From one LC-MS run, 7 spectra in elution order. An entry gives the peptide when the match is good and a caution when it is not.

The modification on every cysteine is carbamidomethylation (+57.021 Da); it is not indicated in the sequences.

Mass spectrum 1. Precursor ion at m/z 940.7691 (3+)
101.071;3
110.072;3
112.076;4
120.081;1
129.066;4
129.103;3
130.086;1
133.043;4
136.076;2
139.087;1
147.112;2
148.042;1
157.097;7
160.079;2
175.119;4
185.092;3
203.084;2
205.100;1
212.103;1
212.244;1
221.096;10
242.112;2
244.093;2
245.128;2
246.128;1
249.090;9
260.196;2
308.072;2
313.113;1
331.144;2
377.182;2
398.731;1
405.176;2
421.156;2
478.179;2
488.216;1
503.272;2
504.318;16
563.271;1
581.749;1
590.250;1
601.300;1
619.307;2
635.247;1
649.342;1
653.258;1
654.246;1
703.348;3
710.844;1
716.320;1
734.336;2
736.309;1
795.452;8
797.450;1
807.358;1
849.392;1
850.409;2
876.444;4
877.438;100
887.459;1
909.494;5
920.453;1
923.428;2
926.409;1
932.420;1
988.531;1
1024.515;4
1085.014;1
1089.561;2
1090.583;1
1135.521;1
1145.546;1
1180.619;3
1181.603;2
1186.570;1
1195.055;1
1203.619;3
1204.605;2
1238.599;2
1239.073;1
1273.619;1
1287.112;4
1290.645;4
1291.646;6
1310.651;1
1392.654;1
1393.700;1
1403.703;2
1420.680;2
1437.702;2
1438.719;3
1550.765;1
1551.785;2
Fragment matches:
y1 +K: 147.112
y2 +I: 260.196
y4 +PF: 504.318
y7 +PGH: 795.452
y8 +N: 909.494
y9 +D: 1024.515
y11 +GV: 1180.619
y13 +QT[Formyl]: 1437.702
b2 +M[Oxidation]T: 249.090
b6: 653.258
y1-H2O: 129.103
y1-NH3: 130.086
y12-H2O: 1291.646
y13-NH3: 1420.680
y13-NH3++: 710.844
b2-CH4SO: 185.092
b6-H2O: 635.247
b8-H2O: 849.392
a2: 221.096
int(PSG): 242.112
int(PSGY): 405.176
int(PSGYTL): 619.307
int(PGHPFI): 649.342
Q immonium: 101.071
H immonium: 110.072
F immonium: 120.081
C(cam) immonium: 133.043
Y immonium: 136.076
Sequence: M[Oxidation]TPSGYTLDQCIQT[Formyl]GVDNPGHPFIK [low]

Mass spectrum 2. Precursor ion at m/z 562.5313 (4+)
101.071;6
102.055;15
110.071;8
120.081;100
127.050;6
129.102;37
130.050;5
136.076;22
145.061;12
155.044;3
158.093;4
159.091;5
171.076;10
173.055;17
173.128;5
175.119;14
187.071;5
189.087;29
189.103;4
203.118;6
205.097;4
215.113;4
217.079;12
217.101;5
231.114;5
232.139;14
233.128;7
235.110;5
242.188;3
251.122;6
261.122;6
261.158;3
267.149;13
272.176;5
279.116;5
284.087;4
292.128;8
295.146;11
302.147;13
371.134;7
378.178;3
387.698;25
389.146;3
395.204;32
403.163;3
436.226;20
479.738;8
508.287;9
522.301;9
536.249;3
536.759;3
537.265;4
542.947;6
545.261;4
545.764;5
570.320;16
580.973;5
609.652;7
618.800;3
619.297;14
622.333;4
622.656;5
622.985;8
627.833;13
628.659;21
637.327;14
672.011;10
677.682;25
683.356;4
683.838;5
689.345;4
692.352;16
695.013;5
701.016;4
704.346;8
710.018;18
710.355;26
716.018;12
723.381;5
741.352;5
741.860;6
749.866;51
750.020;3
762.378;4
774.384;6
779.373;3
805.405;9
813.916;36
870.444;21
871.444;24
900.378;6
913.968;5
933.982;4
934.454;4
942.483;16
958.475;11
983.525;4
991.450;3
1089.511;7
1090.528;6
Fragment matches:
y1 +R: 175.119
y2 +G: 232.139
y3 +Y: 395.204
y4 +L: 508.287
y5 +N: 622.333
y6 +T: 723.381
y7 +F: 870.444
y8 +I: 983.525
y9++ +R: 570.320
y10++ +D: 627.833
y11++ +E: 692.352
y12++ +D: 749.866
y13++ +K: 813.916
y13+++: 542.947
y15++ +SL: 913.968
y15+++: 609.652
y16++ +G: 942.483
y16+++: 628.659
y17+++ +F: 677.682
y18+++ +S[Formyl]: 716.018
b2 +TS[Formyl]: 217.079
b12++: 689.345
y1-NH3: 158.093
y2-NH3: 215.113
y3-NH3: 378.178
y11-H2O++: 683.356
y11-NH3++: 683.838
y12-NH3++: 741.352
y13-NH3++: 805.405
y16-NH3++: 933.982
b4-H2O: 403.163
a2: 189.087
int(GS-H2O): 127.050
int(GS): 145.061
int(FG): 205.097
int(LK): 242.188
int(IF): 261.158
int(FGS): 292.128
E immonium: 102.055
F immonium: 120.081
Y immonium: 136.076
y12-NH3++ 13C: 741.860
Sequence: TS[Formyl]FGSLKDEDRIFTNLYGR [very low]; or T[Formyl]SFGSLKDEDRIFTNLYGR [very low]; or [Formyl]-TSFGSLKDEDRIFTNLYGR [very low]
The fragments leave the site open.

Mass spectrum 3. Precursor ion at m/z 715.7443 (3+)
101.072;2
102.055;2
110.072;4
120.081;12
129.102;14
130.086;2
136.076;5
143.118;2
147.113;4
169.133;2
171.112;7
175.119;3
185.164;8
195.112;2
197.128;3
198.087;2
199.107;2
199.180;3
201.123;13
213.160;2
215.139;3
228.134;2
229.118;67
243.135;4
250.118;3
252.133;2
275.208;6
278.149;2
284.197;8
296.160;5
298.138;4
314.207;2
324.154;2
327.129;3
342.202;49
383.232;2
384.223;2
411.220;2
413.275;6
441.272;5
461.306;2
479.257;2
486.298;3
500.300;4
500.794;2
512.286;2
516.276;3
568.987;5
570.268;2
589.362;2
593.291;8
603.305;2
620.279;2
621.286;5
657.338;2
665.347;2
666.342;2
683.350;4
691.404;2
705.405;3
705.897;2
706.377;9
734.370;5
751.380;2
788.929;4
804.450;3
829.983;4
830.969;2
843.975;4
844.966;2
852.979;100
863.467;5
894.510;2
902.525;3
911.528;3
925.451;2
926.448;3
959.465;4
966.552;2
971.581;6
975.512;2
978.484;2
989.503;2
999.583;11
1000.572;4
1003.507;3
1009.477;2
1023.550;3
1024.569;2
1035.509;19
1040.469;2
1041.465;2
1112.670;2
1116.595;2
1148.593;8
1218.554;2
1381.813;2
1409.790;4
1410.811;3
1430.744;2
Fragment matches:
y1 +K: 147.113
y2 +K: 275.208
y4 +SV: 461.306
y5 +Q: 589.362
y8 +T[Formyl]AI: 902.525
y9 +P: 999.583
y9++: 500.300
y10 +I: 1112.670
y13 +PAE: 1409.790
y13++: 705.405
y15++ +PT: 804.450
y16++ +P: 852.979
b2 +VE: 229.118
b3 +L: 342.202
b4 +V: 441.272
y1-H2O: 129.102
y1-NH3: 130.086
y16-H2O++: 843.975
a2: 201.123
a3: 314.207
a4: 413.275
int(VP-CO): 169.133
int(PT-CO): 171.112
int(LV-CO): 185.164
int(PP): 195.112
int(VP): 197.128
int(PT): 199.107
int(LV): 213.160
int(EL-CO): 215.139
int(EL): 243.135
int(PPT-H2O): 278.149
int(PPT): 296.160
int(PAE): 298.138
int(PPTPAE): 593.291
Q immonium: 101.072
E immonium: 102.055
Sequence: VELVPPTPAEIPT[Formyl]AIQSVKK [medium]

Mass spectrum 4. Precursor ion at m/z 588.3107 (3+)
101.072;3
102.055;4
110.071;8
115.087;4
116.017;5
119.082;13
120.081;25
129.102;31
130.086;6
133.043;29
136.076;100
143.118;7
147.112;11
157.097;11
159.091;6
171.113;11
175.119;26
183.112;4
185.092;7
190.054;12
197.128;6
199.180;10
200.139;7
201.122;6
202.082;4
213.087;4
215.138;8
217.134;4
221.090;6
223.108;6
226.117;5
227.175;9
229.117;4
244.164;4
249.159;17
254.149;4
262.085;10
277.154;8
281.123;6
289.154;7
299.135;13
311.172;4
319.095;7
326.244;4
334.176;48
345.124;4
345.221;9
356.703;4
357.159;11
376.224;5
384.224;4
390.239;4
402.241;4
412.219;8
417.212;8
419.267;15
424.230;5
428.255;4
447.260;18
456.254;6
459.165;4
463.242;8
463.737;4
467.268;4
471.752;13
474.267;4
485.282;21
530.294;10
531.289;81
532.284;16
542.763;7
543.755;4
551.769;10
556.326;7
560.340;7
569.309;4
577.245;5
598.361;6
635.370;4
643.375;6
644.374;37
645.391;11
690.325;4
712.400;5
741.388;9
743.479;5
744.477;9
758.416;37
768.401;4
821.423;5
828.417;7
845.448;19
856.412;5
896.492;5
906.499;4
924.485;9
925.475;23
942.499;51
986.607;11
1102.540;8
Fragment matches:
y1 +R: 175.119
y3 +GL: 345.221
y4 +T[Formyl]: 474.267
y5 +G: 531.289
y6 +L: 644.374
y7 +N: 758.416
y8 +S: 845.448
y9 +P: 942.499
y9++: 471.752
y10 +C: 1102.540
y10++: 551.769
b2 +LG: 171.113
b3 +Y: 334.176
b4 +I: 447.260
b5 +L: 560.340
b7 +TC: 821.423
y4-H2O: 456.254
y7-NH3: 741.388
y8-NH3: 828.417
y9-H2O: 924.485
y9-NH3: 925.475
y9-NH3++: 463.242
y10-H2O++: 542.763
b6-H2O: 643.375
a2: 143.118
a4: 419.267
int(PS-CO): 157.097
int(PS): 185.092
int(LT-H2O): 197.128
int(IL-CO): 199.180
int(SN): 202.082
int(LT): 215.138
int(GY): 221.090
int(IL): 227.175
int(YI-CO): 249.159
int(TC): 262.085
int(YI): 277.154
int(PSN-H2O): 281.123
int(PSN): 299.135
int(CPS): 345.124
int(YIL): 390.239
int(PSNL): 412.219
int(CPSN): 459.165
C(cam) immonium: 133.043
Y immonium: 136.076
Sequence: LGYILTCPSNLGT[Formyl]GLR [fairly high]

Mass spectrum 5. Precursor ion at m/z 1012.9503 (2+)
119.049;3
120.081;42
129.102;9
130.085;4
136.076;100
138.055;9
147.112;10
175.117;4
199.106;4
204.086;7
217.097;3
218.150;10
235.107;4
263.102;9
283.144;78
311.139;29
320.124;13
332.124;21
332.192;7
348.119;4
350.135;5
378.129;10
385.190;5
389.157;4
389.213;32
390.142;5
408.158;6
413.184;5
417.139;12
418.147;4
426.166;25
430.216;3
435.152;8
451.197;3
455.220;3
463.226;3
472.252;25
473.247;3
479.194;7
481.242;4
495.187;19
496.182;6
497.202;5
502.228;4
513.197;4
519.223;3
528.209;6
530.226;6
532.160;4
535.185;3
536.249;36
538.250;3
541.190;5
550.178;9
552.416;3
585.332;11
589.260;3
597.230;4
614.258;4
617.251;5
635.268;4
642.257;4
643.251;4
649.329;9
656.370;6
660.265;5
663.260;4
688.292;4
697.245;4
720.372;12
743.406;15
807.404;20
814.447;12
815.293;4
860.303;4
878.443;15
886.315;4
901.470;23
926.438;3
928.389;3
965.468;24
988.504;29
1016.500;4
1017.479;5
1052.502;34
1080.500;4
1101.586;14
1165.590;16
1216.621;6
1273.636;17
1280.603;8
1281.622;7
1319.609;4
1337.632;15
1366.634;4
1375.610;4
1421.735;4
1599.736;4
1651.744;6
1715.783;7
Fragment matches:
y1 +K: 147.112
y2 +A: 218.150
y3 +N: 332.192
y4 +G: 389.213
y5 +M[Oxidation]: 536.249
y6 +I: 649.329
y7 +A: 720.372
y8 +S: 807.404
y9 +A: 878.443
y10 +S: 965.468
y11 +S: 1052.502
y12 +L: 1165.590
y13 +D: 1280.603
y14 +G: 1337.632
y16 +S[Formyl]F: 1599.736
b2 +YF: 311.139
b3 +D: 426.166
b4 +S[Formyl]: 541.190
b7 +FGD: 860.303
y1-H2O: 129.102
y1-NH3: 130.085
y5-CH4SO: 472.252
y5-NH3: 519.223
y6-CH4SO: 585.332
y7-CH4SO: 656.370
y8-CH4SO: 743.406
y10-CH4SO: 901.470
y11-CH4SO: 988.504
y12-CH4SO: 1101.586
y13-CH4SO: 1216.621
y14-CH4SO: 1273.636
y14-H2O: 1319.609
b3-H2O: 408.158
a2: 283.144
a4: 513.197
int(FD-CO): 235.107
int(FD): 263.102
int(S[Formyl]FG): 320.124
int(FDS[Formyl]): 378.129
int(M[Oxidation]GNA): 390.142
int(DS[Formyl]FG): 435.152
F immonium: 120.081
Y immonium: 136.076
Sequence: YFDS[Formyl]FGDLSSASAIM[Oxidation]GNAK [low]

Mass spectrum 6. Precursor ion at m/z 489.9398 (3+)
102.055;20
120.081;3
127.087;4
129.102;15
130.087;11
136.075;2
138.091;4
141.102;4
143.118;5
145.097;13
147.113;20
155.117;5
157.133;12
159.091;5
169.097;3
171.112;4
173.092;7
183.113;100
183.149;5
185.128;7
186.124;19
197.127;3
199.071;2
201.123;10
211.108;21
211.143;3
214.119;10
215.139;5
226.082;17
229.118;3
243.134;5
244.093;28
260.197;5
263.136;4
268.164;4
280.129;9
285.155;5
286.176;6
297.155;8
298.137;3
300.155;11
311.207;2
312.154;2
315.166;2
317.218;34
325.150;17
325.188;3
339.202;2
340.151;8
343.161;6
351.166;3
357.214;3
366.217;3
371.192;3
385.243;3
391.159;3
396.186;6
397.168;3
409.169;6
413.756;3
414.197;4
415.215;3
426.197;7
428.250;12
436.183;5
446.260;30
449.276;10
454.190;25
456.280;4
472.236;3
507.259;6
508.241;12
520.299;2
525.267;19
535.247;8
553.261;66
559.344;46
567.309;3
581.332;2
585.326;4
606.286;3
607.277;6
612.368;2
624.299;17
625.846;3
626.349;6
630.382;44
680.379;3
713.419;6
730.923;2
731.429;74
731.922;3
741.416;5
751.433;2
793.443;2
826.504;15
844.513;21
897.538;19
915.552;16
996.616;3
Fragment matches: nothing assigned
Sequence: none found

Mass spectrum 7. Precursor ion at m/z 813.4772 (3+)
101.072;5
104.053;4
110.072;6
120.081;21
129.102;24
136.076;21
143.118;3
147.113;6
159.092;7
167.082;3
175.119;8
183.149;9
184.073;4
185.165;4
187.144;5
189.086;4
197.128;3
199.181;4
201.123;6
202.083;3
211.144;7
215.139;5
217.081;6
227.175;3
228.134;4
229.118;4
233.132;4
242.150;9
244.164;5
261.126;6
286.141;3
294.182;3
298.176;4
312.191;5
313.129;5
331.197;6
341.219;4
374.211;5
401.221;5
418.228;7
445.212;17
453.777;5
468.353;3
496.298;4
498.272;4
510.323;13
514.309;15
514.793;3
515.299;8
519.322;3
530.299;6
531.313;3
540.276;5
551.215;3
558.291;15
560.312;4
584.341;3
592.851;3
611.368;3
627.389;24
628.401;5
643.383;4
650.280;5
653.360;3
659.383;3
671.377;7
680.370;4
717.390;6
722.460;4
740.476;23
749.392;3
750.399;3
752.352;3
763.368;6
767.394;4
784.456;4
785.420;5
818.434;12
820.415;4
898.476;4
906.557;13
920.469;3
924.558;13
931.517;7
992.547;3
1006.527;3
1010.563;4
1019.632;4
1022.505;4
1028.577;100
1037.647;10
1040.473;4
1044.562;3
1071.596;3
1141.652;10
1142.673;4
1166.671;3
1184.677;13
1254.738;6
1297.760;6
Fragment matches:
y1 +K: 147.113
y2 +P: 244.164
y3 +S: 331.197
y4 +S: 418.228
y5 +L: 531.313
y6 +W: 717.390
y7 +T: 818.434
y8 +L: 931.517
y9 +P: 1028.577
y9++: 514.793
y10 +L: 1141.652
y11 +L: 1254.738
b3 +[Formyl]-MLK: 401.221
b4 +I: 514.309
b5 +I: 627.389
b6 +L: 740.476
b8 +PS: 924.558
b9 +L: 1037.647
b9++: 519.322
b10 +M[Oxidation]: 1184.677
b10++: 592.851
b11 +L: 1297.760
y1-H2O: 129.102
y9-H2O: 1010.563
b4-H2O: 496.298
b6-H2O: 722.460
b8-H2O: 906.557
b8-H2O++: 453.777
b9-H2O: 1019.632
b9-H2O++: 510.323
b10-H2O: 1166.671
int(LP-CO): 183.149
int(LT-CO): 187.144
int(LT-H2O): 197.128
int(II-CO): 199.181
int(SL): 201.123
int(LP): 211.144
int(LT): 215.139
int(II): 227.175
int(LM[Oxidation]-CO): 233.132
int(LM[Oxidation]): 261.126
int(PLT-H2O): 294.182
int(LPS): 298.176
int(PLT): 312.191
int(LM[Oxidation]L): 374.211
int(PSLM[Oxidation]): 445.212
int(LKII): 468.353
int(PLTW): 498.272
int(PSLM[Oxidation]L): 558.291
int(PSLM[Oxidation]LL): 671.377
M immonium: 104.053
W immonium: 159.092
Sequence: [Formyl]-MLKIILPSLM[Oxidation]LLPLTWLSSPK [fairly high]

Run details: Species of origin: Mus musculus. Sample details: genotype: wild type; material: heart; extract: integral membrane fraction (carbonate-extracted); time: adult. Peptides were produced with trypsin as the protease.